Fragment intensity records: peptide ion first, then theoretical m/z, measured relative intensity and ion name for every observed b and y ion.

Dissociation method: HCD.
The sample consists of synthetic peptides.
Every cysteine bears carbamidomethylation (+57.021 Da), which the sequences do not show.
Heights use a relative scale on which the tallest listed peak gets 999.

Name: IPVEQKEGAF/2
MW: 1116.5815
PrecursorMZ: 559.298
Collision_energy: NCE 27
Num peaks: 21
166.0863 48 y1
211.1441 73 b2
237.1234 13 y2
294.1448 5 y3
310.2125 24 b3
412.7292 3 b7 2+
423.1874 6 y4
439.2551 14 b4
454.2296 26 y8 2+
476.7585 14 b9 2+
502.7560 999 y9 2+
551.2824 38 y5
567.3137 13 b5
679.3409 49 y6
695.4086 6 b6
808.3835 153 y7
824.4512 6 b7
881.4727 7 b8
907.4520 152 y8
952.5098 13 b9
1004.5048 101 y9

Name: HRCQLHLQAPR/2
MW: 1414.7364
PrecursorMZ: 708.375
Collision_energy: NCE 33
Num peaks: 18
175.1190 367 y1
272.1717 245 y2
294.1673 433 b2
343.2088 214 y3
416.7034 299 b6 2+
473.2454 203 b7 2+
537.2747 399 b8 2+
572.7933 479 b9 2+
584.3515 282 y5
639.8460 405 y10 2+
721.4104 325 y6
832.3995 195 b6
834.4944 136 y7
945.4836 196 b7
962.5530 189 y8
1073.5421 166 b8
1122.5836 999 y9
1144.5792 372 b9

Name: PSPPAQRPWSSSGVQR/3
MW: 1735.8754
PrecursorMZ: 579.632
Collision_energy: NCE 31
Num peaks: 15
175.1190 34 y1
185.0921 128 b2
282.1448 9 b3
367.7008 6 b7 2+
459.2674 8 y4
546.2994 9 y5
633.3315 11 y6
644.3312 49 y11 2+
679.8499 154 y12 2+
720.3635 33 y7
728.3762 999 y13 2+
776.9026 664 y14 2+
820.4186 271 y15 2+
831.4471 6 b8
1003.4955 31 y9

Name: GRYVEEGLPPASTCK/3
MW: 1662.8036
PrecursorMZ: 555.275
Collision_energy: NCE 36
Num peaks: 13
147.1128 170 y1
307.1435 130 y2
332.1602 432 y6 2+
380.6866 870 y7 2+
408.1911 50 y3
495.2232 154 y4
566.2603 241 y5
605.3042 120 b5
663.3130 922 y6
734.3468 157 b6
760.3658 797 y7
791.3682 999 b7
904.4523 393 b8

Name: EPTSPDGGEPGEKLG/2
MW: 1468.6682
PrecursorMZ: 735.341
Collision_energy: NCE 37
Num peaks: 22
189.1234 66 y2
227.1026 73 b2
317.2183 242 y3
328.1503 30 b3
415.1823 44 b4
446.2609 32 y4
503.2824 38 y5
528.2538 163 y11 2+
571.7698 25 y12 2+
600.3351 999 y6
627.2620 9 b6
729.3777 24 y7
741.3050 24 b8
786.3992 43 y8
843.4207 241 y9
870.3476 29 b9
958.4476 170 y10
1024.4218 9 b11
1055.5004 448 y11
1142.5323 54 y12
1153.4644 9 b12
1243.5801 43 y13

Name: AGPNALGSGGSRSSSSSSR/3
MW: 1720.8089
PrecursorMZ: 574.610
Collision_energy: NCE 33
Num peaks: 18
129.0659 11 b2
175.1190 20 y1
226.1186 22 b3
340.1616 56 b4
411.1987 53 b5
436.2150 29 y4
523.2471 14 y5
524.2827 18 b6
527.7473 72 y11 2+
571.2632 103 y12 2+
581.3042 12 b7
599.7740 999 y13 2+
656.3160 771 y14 2+
691.8346 418 y15 2+
697.3111 24 y7
748.8560 377 y16 2+
797.3824 98 y17 2+
825.8931 18 y18 2+

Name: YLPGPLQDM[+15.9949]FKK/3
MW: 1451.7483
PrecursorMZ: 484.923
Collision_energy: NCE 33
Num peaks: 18
147.1128 178 y1
275.2078 73 y2
277.1547 204 b2
285.1594 19 y4 2+
342.6729 9 y5 2+
422.2762 41 y3
463.2442 16 y7 2+
511.7706 400 y8 2+
540.2813 308 y9 2+
569.3116 85 y4
588.8077 999 y10 2+
645.3497 15 y11 2+
684.3385 119 y5
812.3971 139 y6
925.4811 76 y7
1022.5339 72 y8
1031.4867 23 b9
1079.5554 100 y9

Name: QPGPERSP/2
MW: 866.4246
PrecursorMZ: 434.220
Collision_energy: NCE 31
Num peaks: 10
116.0706 209 y1
203.1026 95 y2
293.1532 338 y5 2+
321.6639 166 y6 2+
359.2037 187 y3
370.1903 90 y7 2+
376.6879 120 b7 2+
488.2463 208 y4
585.2991 146 y5
642.3206 999 y6

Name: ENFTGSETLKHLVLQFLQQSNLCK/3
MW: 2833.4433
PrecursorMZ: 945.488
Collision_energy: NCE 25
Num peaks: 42
147.1128 251 y1
244.0928 687 b2
307.1435 753 y2
391.1612 374 b3
420.2275 186 y3
492.2089 172 b4
534.2704 326 y4
621.3025 547 y5
622.7990 159 b11 2+
633.3190 163 y10 2+
636.2624 54 b6
679.3409 606 b12 2+
689.8610 76 y11 2+
728.8752 999 b13 2+
749.3610 547 y6
765.3050 51 b7
785.4172 633 b14 2+
849.4465 786 b15 2+
864.4667 429 y14 2+
877.4196 910 y7
922.9807 672 b16 2+
928.5142 318 y15 2+
979.5227 655 b17 2+
985.0562 90 y16 2+
990.5037 725 y8
1035.5801 300 y17 2+
1043.5520 377 b18 2+
1100.1013 139 y18 2+
1107.5813 225 b19 2+
1137.5721 742 y9
1143.6173 165 y19 2+
1172.1281 645 y20 2+
1208.1188 143 b21 2+
1222.6520 609 y21 2+
1264.6608 215 b22 2+
1265.6307 645 y10
1296.1862 308 y22 2+
1344.6761 121 b23 2+
1378.7147 512 y11
1456.7430 74 b13
1477.7832 153 y12
1569.8271 103 b14

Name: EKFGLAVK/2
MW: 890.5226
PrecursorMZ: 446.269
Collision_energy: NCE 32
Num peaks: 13
147.1128 999 y1
246.1812 290 y2
258.1448 50 b2
317.2183 260 y3
317.6998 10 y6 2+
405.2133 56 b3
430.3024 76 y4
487.3239 470 y5
575.3188 10 b5
634.3923 905 y6
646.3559 31 b6
745.4243 27 b7
762.4872 43 y7

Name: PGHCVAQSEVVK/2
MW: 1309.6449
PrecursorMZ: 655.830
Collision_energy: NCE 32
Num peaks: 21
147.1128 599 y1
155.0815 264 b2
246.1812 380 y2
292.1404 319 b3
345.2496 89 y3
452.1711 167 b4
483.7085 442 b9 2+
510.2632 84 y9 2+
533.2427 225 b10 2+
551.2395 139 b5
578.7926 999 y10 2+
607.3033 316 y11 2+
622.2766 150 b6
689.3828 101 y6
750.3351 211 b7
760.4199 251 y7
859.4883 308 y8
966.4098 303 b9
1019.5190 535 y9
1065.4781 293 b10
1164.5466 117 b11

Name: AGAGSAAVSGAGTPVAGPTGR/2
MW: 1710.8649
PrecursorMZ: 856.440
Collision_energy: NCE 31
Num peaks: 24
175.1190 29 y1
200.1030 15 b3
257.1244 44 b4
344.1565 61 b5
415.1936 114 b6
430.2408 58 y4
486.2307 199 b7
487.2623 149 y5
558.2994 139 y6
585.2991 122 b8
672.3311 43 b9
754.4206 370 y8
800.3897 30 b11
855.4683 90 y9
857.4112 45 b12
912.4897 319 y10
958.4589 33 b13
983.5269 127 y11
1040.5483 400 y12
1127.5803 999 y13
1226.6488 342 y14
1297.6859 265 y15
1368.7230 77 y16
1455.7550 25 y17

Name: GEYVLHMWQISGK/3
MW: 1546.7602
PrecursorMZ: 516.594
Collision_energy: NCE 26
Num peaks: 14
147.1128 50 y1
187.0713 241 b2
291.1663 70 y3
404.2504 43 y4
493.7475 252 y8 2+
532.3090 32 y5
550.2895 234 y9 2+
599.8237 165 y10 2+
681.3553 999 y11 2+
699.3461 31 b6
718.3882 68 y6
849.4287 103 y7
986.4877 64 y8
1099.5717 52 y9

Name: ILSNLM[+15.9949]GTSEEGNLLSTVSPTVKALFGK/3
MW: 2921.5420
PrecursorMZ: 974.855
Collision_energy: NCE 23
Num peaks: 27
147.1128 88 y1
204.1343 73 y2
227.1754 416 b2
314.2074 142 b3
351.2027 108 y3
428.2504 376 b4
480.7975 54 y9 2+
524.3135 334 y10 2+
541.3344 327 b5
624.3715 162 y12 2+
667.8876 130 y13 2+
688.3698 285 b6
724.4296 108 y14 2+
745.3913 115 b7
846.4390 160 b8
931.0251 160 y18 2+
933.4710 122 b9
995.5464 227 y19 2+
1039.0624 533 y20 2+
1047.6198 453 y10
1089.5863 215 y21 2+
1118.0970 999 y22 2+
1191.6147 819 y23 2+
1248.1567 221 y24 2+
1305.1782 104 y25 2+
1334.7678 185 y13
1348.6942 434 y26 2+